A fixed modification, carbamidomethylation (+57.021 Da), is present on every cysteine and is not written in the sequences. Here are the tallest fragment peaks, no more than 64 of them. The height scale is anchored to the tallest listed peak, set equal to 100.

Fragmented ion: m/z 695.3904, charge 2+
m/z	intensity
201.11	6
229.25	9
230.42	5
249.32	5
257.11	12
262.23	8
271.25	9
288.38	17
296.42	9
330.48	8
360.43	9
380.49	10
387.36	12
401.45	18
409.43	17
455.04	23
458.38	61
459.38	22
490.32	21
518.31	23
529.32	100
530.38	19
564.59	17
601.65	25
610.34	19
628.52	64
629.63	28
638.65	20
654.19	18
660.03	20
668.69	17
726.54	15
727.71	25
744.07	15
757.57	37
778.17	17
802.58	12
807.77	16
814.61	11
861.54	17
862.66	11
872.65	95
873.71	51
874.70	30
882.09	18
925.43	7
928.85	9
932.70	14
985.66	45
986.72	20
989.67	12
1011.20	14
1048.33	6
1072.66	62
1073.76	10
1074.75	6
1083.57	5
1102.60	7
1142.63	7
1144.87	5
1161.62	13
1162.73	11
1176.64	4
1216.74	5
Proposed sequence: LGFSLDEVAGLLR (0.99)
PTMs: none; Monoisotopic mass: 1388.7664 Da; Share of listed intensity explained: 60%; Cleavages seen: 9 of 12; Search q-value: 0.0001; Measured neutral mass: 1388.766 Da; Residues the ladder does not order: L1-F3, L12-R13
Marked peaks: 271.25: y2-NH3+, 288.38: y2+, 387.36: b4-H2O+, 401.45: y3+, 458.38: y4+, 459.38: y4+ iso1, 490.32: a5+, 518.31: b5+, 529.32: y5+, 530.38: y5+ iso1, 628.52: y6+, 629.63: y6+ iso1, 757.57: y7+, 861.54: b8+, 862.66: b8+ iso1, 872.65: y8+, 873.71: y8+ iso1, 932.70: b9+, 985.66: y9+, 986.72: y9+ iso1, 989.67: b10+, 1072.66: y10+, 1073.76: y10+ iso1, 1102.60: b11+

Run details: Cleaved with trypsin. Data were collected on LTQ Orbitrap Velos. Fragments were measured at unit resolution, so match them within 0.5 m/z.